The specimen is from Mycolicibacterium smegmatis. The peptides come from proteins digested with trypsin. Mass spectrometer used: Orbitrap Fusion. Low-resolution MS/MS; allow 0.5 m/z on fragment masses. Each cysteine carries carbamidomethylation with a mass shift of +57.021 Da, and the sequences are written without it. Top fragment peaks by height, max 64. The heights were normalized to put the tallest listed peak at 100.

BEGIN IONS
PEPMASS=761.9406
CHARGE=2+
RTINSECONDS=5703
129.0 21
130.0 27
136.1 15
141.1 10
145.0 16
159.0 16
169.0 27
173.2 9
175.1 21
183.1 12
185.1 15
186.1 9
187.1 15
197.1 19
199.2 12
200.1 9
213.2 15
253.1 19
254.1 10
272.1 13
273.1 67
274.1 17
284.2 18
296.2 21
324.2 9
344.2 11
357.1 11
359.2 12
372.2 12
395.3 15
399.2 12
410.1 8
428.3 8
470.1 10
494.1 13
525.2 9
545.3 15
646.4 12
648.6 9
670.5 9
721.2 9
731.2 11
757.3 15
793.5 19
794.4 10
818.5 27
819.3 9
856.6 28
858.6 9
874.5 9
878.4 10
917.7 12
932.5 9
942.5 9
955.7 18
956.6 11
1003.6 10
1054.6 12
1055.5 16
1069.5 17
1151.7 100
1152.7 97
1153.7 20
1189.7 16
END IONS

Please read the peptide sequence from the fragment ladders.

For precursor m/z 761.9406 and charge 2+: neutral mass 1521.867 Da.

We read the y series from the C-terminus, starting from water plus a proton (19.018):
y1 175.1: +156.1 = R
y2 272.1: +97.0 = P
y3 359.2: +87.1 = S
y4 545.3: +186.1 = W
y6 757.3: +212.0 = a gap that fits D + P, or L/I + V (order open)
y7 856.6: +99.3 = V
y8 955.7: +99.1 = V
y9 1054.6: +98.9 = V
y10 1151.7: +97.1 = P
From the end of the y ladder to the whole peptide (MH+): 371.2 = an unresolved gap

The b ions, taken from the N-terminus, build up from a proton (1.007):
b2 145.0: +144.0 = a gap that fits G + S (order open)
b3 273.1: +128.1 = K/Q
b4 372.2: +99.1 = V

The steps fix {144.0}(K/Q)VPVVV{212.0}WSPR, where a mass stands for residues that they leave open.

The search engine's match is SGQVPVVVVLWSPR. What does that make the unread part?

144.0 = SG (calculated 144.053)
212.0 = VL (calculated 212.152)
The whole peptide comes to 1521.867 Da, against 1521.867 measured.

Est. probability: 99%
Labelled peaks: 145.0: b2, 159.0: imm(W), 175.1: y1, 272.1: y2, 273.1: b3, 344.2: a4, 359.2: y3, 372.2: b4, 545.3: y4, 757.3: y6, 856.6: y7, 955.7: y8, 956.6: y8 isotope, 1054.6: y9, 1151.7: y10